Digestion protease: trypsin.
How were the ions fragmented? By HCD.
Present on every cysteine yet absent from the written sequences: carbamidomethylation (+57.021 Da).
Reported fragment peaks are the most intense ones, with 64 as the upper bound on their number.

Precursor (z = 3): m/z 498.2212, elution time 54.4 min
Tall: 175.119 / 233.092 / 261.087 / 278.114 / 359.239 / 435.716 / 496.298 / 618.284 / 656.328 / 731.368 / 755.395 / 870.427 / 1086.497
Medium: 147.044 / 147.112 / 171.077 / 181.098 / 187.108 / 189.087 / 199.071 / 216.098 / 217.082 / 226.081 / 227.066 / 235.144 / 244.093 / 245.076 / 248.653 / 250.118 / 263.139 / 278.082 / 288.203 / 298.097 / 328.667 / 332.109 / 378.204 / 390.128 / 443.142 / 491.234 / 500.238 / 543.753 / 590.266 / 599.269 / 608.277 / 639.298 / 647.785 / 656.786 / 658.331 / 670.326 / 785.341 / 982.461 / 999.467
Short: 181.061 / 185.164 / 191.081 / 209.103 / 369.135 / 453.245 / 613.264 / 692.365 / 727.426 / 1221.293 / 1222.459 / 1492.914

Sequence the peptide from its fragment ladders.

Precursor neutral mass is 1491.642 Da (m/z 498.2212, charge state 3+).

y series | from C-terminus | start H2O + H+ (19.018):
y1 175.119: +156.101 = R
y2 288.203: +113.084 = L/I
y3 359.239: +71.036 = A
y4 496.298: +137.059 = H
y5 656.328: +160.030 = C(+57.02)
y6 755.395: +99.067 = V
y7 870.427: +115.032 = D
y8 999.467: +129.040 = E
y9 1086.497: +87.030 = S
Subtracting the last y ion from MH+: 406.15 = a stretch of undetermined residues

Partial sequence: (406.15 Da)SEDVCHALR. L is written for L/I.

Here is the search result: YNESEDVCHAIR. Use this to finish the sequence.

YNE accounts for the 406.15 gap (calc. 406.149).
The whole peptide comes to 1491.641 Da, against 1491.642 measured.

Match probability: 99%
Peak labels: 656.33: y(5), 496.30: y(4), 175.12: y(1), 359.24: y(3), 755.40: y(6), 870.43: y(7), 1086.50: y(9), 278.11: b(2), 435.72: y(7)(2+), 261.09: b(2)-NH3, 543.75: y(9)(2+), 328.67: y(5)(2+), 378.20: y(6)(2+), 599.27: y(10)-H2O(2+), 244.09: NE internal, 999.47: y(8), 491.23: y(8)-H2O(2+), 288.20: y(2), 199.07: ES-H2O internal, 656.79: y(11)-NH3(2+), 332.11: SED internal, 500.24: y(8)(2+), 245.08: ED internal, 608.28: y(10)(2+), 189.09: ES-CO internal, 216.10: NE-CO internal, 248.65: y(4)(2+), 217.08: ES internal, 226.08: NE-H2O internal, 639.30: y(5)-NH3, 298.10: CH internal, 227.07: ED-H2O internal, 390.13: b(3)-NH3, 250.12: a(2), 369.14: CHA internal, 209.10: HA internal